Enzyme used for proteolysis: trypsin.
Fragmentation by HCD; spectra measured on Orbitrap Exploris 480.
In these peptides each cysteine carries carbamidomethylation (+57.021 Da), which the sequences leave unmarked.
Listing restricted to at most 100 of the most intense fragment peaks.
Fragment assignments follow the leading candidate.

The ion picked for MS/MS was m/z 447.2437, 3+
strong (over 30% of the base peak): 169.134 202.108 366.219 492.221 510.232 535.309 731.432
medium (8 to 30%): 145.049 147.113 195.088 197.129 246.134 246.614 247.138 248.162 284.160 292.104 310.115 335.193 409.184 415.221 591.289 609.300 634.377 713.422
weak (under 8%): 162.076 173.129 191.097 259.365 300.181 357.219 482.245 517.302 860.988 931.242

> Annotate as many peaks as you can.
147.113 is y1 +K, 248.162 is y2 +T, 335.193 is y3 +S, 535.309 is y5 +SL, 634.377 is y6 +V, 731.432 is y7 +P, 366.219 is y7^2, 195.088 is b2 +HG, 310.115 is b3 +D, 409.184 is b4 +V, 510.232 is b5 +T, 609.300 is b6 +V, 517.302 is y5-H2O, 713.422 is y7-H2O, 292.104 is b3-H2O, 492.221 is b5-H2O, 246.614 is b5-H2O^2, 591.289 is b6-H2O, 169.134 is internal VP-CO, 197.129 is internal VP, 284.160 is internal PVS, 415.221 is internal DVTV

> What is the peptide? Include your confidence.
1. HGDVTVPVSLSTK: 0.99

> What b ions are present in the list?
b2, b3, b4, b5 and b6.

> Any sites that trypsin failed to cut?
Missed cleavages: none.